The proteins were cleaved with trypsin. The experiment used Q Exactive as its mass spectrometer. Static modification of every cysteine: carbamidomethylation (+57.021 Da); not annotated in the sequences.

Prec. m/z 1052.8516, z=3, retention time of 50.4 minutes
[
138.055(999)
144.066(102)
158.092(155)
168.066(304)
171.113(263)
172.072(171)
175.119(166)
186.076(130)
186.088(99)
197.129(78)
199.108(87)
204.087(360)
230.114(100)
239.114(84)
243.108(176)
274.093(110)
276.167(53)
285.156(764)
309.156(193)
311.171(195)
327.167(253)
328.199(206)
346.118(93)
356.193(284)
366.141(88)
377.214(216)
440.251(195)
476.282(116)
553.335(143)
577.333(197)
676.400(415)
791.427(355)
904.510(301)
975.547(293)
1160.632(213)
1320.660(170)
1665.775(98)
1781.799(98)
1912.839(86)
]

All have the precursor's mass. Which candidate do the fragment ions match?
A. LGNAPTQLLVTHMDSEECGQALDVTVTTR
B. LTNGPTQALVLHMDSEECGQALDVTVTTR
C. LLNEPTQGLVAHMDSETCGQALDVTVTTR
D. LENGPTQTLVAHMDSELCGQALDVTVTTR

Selected: A, LGNAPTQLLVTHMDSEECGQALDVTVTTR. Matched b and y ions: 15 for A, 12 for B, 11 for C and 11 for D.

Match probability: 99%
Explained peaks: b3 285.156 | y6 676.400 | y7 791.427 | y8 904.510 | y9 975.547 | b4 356.193 | b2 171.113 | int. PTQ 327.167 | y3 377.214 | y11 1160.632 | a4 328.199 | y5 577.333 | int. PTQL 440.251 | int. PTQ-H2O 309.156 | int. GNA 243.108 | int. GN 172.072 | y12 1320.660 | y1 175.119 | y1-NH3 158.092 | int. PTQLL 553.335 | y4 476.282 | int. TQ 230.114 | int. NA 186.088 | y15 1665.775 | int. CGQ 346.118 | int. PT 199.108 | int. TH 239.114 | y2 276.167